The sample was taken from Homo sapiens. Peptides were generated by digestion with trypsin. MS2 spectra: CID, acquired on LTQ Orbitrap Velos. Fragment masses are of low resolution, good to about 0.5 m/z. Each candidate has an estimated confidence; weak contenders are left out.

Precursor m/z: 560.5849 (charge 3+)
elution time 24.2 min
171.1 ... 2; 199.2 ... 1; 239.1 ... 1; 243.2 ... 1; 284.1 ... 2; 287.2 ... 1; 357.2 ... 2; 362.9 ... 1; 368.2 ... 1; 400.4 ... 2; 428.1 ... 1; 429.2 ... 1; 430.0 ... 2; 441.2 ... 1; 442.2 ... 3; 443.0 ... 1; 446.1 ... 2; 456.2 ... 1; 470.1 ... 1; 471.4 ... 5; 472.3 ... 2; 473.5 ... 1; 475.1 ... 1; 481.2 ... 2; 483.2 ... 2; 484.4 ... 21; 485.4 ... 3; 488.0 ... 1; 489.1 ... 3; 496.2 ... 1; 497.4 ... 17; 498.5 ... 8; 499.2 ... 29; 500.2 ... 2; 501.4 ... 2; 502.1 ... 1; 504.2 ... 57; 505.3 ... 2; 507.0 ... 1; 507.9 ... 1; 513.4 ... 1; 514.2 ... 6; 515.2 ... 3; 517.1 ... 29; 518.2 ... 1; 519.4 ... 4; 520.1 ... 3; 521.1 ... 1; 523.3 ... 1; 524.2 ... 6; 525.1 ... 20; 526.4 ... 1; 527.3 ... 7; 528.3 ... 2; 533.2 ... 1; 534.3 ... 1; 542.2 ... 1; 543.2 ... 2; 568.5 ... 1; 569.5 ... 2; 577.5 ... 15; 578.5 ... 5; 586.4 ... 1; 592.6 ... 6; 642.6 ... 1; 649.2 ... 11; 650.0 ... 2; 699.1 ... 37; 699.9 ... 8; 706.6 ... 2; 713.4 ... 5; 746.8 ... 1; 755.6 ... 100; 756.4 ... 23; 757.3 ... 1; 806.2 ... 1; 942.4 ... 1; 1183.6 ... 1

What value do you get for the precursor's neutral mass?
1678.733 Da, i.e. (m/z − 1.00728) × 3.

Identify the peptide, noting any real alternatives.
AVLY(ph)ADY(ph)RAPGPAR
Probability: 0.99

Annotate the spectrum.
171.1 b2; 284.1 b3; 484.4 y8++; 497.4 y5; 504.2 y12+++; 527.3 b4; 528.3 b4 M+1; 577.5 y10++; 592.6 b9++; 699.1 y11++; 713.4 b6; 755.6 y12++

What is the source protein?
Kin of IRRE-like protein 1 (KIRREL1, Q96J84), residues 619 to 632.

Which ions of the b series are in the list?
b2, b3, b4, b6 and b9.

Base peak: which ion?
The ion observed at m/z 755.6 is y12++. It represents the last 12 residues (LYADYRAPGPAR), charge 2+.